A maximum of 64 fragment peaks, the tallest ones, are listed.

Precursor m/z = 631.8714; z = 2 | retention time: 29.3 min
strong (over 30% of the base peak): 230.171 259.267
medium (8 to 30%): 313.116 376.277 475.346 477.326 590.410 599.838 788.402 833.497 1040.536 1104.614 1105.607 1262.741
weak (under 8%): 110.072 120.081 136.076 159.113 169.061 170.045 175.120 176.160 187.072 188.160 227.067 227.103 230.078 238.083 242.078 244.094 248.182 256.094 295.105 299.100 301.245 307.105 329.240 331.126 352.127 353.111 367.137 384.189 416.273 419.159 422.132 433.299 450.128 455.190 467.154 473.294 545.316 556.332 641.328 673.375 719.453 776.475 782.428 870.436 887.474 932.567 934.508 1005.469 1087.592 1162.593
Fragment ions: 230.17 = whole tag | 301.25 = a1 | 329.24 = b1 | 376.28 = y1 | 416.27 = b2 | 475.35 = y2 | 545.32 = b3 | 673.38 = b4 | 788.40 = b5 | 887.47 = b6 | 934.51 = y6 | 1262.74 = precursor
Best candidate: (+229.16)-VSEQDVK(+229.16) (probable)
Calculated monoisotopic mass: 1261.7284 Da | Backbone bonds with an ion: 6 of 6

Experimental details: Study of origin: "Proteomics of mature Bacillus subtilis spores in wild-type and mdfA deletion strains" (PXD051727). Sample source (organism): Bacillus subtilis PY79. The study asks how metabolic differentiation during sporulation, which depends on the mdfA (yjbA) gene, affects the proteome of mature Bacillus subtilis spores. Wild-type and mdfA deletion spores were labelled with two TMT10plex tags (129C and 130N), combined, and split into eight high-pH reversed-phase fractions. Recorded for this sample: strain: PY79; material: mature spores; extract: high pH reversed-phase peptide fraction; fraction: 1. Digest: trypsin. Measurements were performed with Orbitrap Fusion as the instrument.